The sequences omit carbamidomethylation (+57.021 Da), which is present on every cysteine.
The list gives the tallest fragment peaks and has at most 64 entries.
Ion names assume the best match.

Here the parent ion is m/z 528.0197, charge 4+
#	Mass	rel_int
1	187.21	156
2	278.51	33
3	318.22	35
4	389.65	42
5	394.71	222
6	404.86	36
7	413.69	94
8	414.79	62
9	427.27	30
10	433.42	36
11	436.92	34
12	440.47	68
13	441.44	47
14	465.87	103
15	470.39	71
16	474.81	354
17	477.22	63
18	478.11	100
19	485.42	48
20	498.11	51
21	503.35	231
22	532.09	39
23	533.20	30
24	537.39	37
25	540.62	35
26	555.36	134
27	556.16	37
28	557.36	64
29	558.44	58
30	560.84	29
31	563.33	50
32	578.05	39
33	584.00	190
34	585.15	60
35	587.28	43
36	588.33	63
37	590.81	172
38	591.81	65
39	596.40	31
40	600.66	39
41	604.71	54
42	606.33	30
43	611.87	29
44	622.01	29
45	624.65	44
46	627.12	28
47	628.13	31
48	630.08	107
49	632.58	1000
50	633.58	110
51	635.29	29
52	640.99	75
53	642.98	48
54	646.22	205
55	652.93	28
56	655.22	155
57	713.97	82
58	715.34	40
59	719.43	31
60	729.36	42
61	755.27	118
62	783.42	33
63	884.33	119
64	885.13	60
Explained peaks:
mz,ion
555.36,y4+
413.69,y7++
478.11,y8++
590.81,y10++
719.43,y12++
755.27,y13++
884.33,y15++
632.58,y16+++
713.97,b13++
783.42,b7-H2O+
187.21,a2+
655.22,y11++ or b6-NH3+
Suggested sequence: TLKEEAEKPEEAAKDQHR
ID confidence: 99%
Molecular formula: C88H145N27O33; Precursor mass error: -0.1 ppm; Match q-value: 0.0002; Organism: Bos taurus

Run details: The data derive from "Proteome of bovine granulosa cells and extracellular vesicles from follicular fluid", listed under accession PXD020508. Origin (species): Bos taurus. Experimental condition: material: follicular fluid extracellular vesicles; setting: small antral follicles 3-6 mm; extract: SDS-PAGE 10 bands, in-gel trypsin digest. Digest: trypsin. For these measurements the instrument was LTQ Orbitrap Velos. MS2 resolution: low (0.5 m/z tolerance).